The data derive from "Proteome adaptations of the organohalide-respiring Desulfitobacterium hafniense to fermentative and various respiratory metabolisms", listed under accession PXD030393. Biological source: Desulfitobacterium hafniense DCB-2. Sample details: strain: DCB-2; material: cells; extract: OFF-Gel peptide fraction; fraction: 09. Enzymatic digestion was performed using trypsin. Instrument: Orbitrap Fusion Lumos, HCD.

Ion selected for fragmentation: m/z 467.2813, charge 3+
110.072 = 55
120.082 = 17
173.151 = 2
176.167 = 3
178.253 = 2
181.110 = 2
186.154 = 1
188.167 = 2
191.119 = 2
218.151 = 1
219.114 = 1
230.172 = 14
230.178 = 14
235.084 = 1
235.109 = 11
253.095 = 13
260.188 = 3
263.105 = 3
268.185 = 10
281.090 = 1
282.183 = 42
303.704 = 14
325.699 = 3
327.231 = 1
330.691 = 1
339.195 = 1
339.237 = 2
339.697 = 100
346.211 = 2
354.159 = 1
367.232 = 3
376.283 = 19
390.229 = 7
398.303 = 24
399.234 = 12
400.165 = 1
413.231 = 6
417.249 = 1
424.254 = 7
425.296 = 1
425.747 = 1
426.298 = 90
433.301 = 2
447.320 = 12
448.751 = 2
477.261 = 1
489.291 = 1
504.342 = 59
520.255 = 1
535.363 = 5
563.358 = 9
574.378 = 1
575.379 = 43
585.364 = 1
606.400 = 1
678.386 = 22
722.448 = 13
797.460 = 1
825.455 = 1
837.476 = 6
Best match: [TMT6plex]-PVHDFAGAK[TMT6plex]
Confidence: 90%
Modified residues: a TMT 6/10/11-plex tag on the N-terminus and a TMT 6/10/11-plex tag on K9; Chemical formula: C59[13C]8H104N14[15N]2O16; Backbone bonds with an ion: 8 of 8; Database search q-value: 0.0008; Observed mass: 1398.822 Da; Order taken from the database: none
Matched peaks:
110.072 = 55 [imm H]
120.082 = 17 [imm F]
173.151 = 2 [unknown]
176.167 = 3 [unknown]
178.253 = 2 [unknown]
181.110 = 2 [unknown]
186.154 = 1 [unknown]
188.167 = 2 [unknown]
191.119 = 2 [internal FA-CO]
218.151 = 1 [unknown]
219.114 = 1 [internal FA]
230.172 = 14 [cleaved tag]
230.178 = 14 [unknown]
235.084 = 1 [unknown]
235.109 = 11 [internal DF-CO]
253.095 = 13 [internal HD]
260.188 = 3 [unknown]
263.105 = 3 [internal DF]
268.185 = 10 [unknown]
281.090 = 1 [unknown]
282.183 = 42 [b3 2+]
303.704 = 14 [unknown]
325.699 = 3 [unknown]
327.231 = 1 [b1]
330.691 = 1 [b4-H2O 2+]
339.195 = 1 [unknown]
339.237 = 2 [unknown]
339.697 = 100 [b4 2+]
346.211 = 2 [unknown]
354.159 = 1 [unknown]
367.232 = 3 [unknown]
376.283 = 19 [y1]
390.229 = 7 [unknown]
398.303 = 24 [a2]
399.234 = 12 [unknown]
400.165 = 1 [internal HDF]
413.231 = 6 [b5 2+]
417.249 = 1 [unknown]
424.254 = 7 [unknown]
425.296 = 1 [unknown]
425.747 = 1 [unknown]
426.298 = 90 [b2]
433.301 = 2 [unknown]
447.320 = 12 [y2]
448.751 = 2 [b6 2+]
477.261 = 1 [b7 2+]
489.291 = 1 [unknown]
504.342 = 59 [y3]
520.255 = 1 [unknown]
535.363 = 5 [a3]
563.358 = 9 [b3]
574.378 = 1 [unknown]
575.379 = 43 [y4]
585.364 = 1 [unknown]
606.400 = 1 [unknown]
678.386 = 22 [b4]
722.448 = 13 [y5]
797.460 = 1 [a5]
825.455 = 1 [b5]
837.476 = 6 [y6]